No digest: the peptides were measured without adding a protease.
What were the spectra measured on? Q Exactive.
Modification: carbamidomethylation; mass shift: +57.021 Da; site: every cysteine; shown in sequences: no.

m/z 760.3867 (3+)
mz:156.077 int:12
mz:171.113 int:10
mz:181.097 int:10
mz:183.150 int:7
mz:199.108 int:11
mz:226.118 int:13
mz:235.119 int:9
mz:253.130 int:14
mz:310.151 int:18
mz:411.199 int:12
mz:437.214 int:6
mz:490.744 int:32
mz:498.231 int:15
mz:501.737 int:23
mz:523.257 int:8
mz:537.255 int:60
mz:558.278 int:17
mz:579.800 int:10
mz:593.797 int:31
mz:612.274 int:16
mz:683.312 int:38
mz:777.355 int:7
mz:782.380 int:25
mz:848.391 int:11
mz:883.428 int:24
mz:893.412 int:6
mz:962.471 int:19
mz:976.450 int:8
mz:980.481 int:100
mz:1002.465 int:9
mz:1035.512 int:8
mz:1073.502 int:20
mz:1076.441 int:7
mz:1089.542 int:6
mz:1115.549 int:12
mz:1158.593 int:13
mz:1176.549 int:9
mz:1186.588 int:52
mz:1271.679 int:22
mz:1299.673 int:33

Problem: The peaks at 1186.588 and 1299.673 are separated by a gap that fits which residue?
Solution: The residue mass of leucine or isoleucine (L/I) is 113.084, which matches the gap of 113.085.

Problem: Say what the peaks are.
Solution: 156.077 -> y1 | 171.113 -> internal-VA | 181.097 -> internal-PT-H2O | 183.150 -> a2 | 199.108 -> internal-PT | 226.118 -> internal-PQ | 235.119 -> y2-H2O | 253.130 -> y2 | 310.151 -> y3 | 411.199 -> y4 | 490.744 -> y10²⁺ | 498.231 -> y5 | 558.278 -> b9²⁺ | 593.797 -> b10²⁺ | 612.274 -> y6 | 683.312 -> y7 | 782.380 -> y8 | 883.428 -> y9 | 962.471 -> y10-H2O | 980.481 -> y10 | 1115.549 -> b9 | 1158.593 -> a10 | 1186.588 -> b10 | 1271.679 -> a11 | 1299.673 -> b11

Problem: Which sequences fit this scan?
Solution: IPQAERYQEALPTVANSTGPH
Probability: 99%
Runners-up: none close

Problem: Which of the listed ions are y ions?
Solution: y1, y2, y3, y4, y5, y6, y7, y8, y9 and y10.

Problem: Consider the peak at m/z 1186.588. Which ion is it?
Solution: m/z 1186.588 is b10: the first 10 residues (IPQAERYQEA), charge 1+.

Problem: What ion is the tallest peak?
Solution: The peak at m/z 980.481 is y10: the last 10 residues (PTVANSTGPH), charge 1+.